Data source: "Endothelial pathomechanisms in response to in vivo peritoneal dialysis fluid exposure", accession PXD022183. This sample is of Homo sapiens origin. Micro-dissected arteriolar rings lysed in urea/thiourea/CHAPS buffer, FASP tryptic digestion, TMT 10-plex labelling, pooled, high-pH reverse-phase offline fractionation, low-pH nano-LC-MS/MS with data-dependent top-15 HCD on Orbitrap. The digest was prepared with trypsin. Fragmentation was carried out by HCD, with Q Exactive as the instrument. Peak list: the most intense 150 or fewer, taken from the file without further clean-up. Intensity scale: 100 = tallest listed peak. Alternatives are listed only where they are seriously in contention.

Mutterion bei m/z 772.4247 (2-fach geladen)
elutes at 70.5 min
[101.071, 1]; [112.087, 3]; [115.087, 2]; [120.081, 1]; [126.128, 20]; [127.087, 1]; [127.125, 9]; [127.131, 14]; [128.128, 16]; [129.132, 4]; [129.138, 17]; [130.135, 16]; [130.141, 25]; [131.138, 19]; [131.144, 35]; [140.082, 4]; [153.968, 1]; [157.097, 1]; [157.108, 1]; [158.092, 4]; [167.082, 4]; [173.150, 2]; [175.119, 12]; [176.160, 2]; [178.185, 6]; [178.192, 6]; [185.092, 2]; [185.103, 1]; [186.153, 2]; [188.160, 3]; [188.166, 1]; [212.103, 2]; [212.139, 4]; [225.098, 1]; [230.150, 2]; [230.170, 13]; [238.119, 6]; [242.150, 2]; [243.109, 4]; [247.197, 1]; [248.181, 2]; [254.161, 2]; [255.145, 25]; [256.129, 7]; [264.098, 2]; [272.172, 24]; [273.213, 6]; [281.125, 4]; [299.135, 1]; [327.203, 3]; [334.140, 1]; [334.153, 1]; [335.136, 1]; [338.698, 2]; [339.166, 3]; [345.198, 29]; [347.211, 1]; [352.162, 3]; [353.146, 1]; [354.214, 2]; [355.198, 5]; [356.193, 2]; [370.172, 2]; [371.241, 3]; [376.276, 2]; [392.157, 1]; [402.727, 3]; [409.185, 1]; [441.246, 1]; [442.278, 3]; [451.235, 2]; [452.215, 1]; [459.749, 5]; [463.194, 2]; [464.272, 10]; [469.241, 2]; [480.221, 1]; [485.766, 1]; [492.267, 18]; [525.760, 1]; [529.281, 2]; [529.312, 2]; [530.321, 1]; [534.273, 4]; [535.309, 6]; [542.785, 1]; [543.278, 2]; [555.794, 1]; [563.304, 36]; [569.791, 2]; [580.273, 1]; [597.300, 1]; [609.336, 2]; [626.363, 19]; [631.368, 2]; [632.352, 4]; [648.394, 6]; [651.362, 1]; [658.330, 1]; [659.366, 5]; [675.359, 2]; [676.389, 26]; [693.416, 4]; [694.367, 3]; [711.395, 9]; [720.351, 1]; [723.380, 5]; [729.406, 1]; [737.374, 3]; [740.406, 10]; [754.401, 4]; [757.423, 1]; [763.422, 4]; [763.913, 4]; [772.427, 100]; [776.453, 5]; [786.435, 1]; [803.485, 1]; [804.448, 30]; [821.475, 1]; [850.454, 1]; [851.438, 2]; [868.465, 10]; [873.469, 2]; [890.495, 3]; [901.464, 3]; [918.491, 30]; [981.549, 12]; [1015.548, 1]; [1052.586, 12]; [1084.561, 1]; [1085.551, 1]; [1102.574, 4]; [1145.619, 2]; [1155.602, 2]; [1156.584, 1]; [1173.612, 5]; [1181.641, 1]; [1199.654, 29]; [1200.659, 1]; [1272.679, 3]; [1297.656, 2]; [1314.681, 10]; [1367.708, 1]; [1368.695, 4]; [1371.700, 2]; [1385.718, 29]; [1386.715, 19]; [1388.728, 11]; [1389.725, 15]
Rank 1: (+229.16)-DFALQNPSAVPR
Est. probability: 99%
Alternatives: nothing close
Error: -0.6 ppm | Intensity explained: 76% | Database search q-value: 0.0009 | Protein match: Insulin-like growth factor-binding protein complex acid labile subunit (IGFALS, P35858) | Residues: 549-560 | Taxon: Homo sapiens
Peaks accounted for:
772.43 → p 2+
563.30 → b3
131.14 → reporter
804.45 → b5
918.49 → b6
1199.65 → y11
345.20 → b1
676.39 → b4
130.14 → reporter
255.15 → y2-NH3
272.17 → y2
126.13 → reporter
626.36 → y6
131.14 → reporter
492.27 → b2
129.14 → reporter
130.14 → reporter
128.13 → reporter
127.13 → reporter
230.17 → whole tag
1052.59 → y10
981.55 → y9
175.12 → y1
740.41 → y7
868.47 → y8
464.27 → a2
127.13 → reporter
256.13 → int PSA
535.31 → a3
648.39 → a4
238.12 → int PSA-H2O
1173.61 → b9
355.20 → int PSAV
776.45 → a5
723.38 → y7-NH3
243.11 → int QN
763.91 → p-NH3 2+
763.42 → p-H2O 2+
1102.57 → b8
167.08 → int PS-H2O
281.13 → int NPS-H2O
129.13 → reporter
158.09 → y1-NH3
890.50 → a6
371.24 → y3
442.28 → y4
901.46 → b6-NH3
112.09 → imm. R-NH3
1272.68 → b10
185.09 → int PS
529.31 → y5
609.34 → y6-NH3
370.17 → int NPSA
1155.60 → b9-H2O
242.15 → int LQ
254.16 → y2-H2O
851.44 → y8-NH3
354.21 → y3-NH3
1145.62 → a9
356.19 → int LQN
212.10 → int NP
1200.66 → y11 13C
850.45 → y8-H2O
101.07 → imm. Q
157.10 → int PS-CO
120.08 → imm. F
1015.55 → b7
299.14 → int NPS
1156.58 → b9-NH3
786.44 → b5-H2O
1085.55 → b8-NH3
157.11 → y1-H2O
1084.56 → b8-H2O
1181.64 → y11-H2O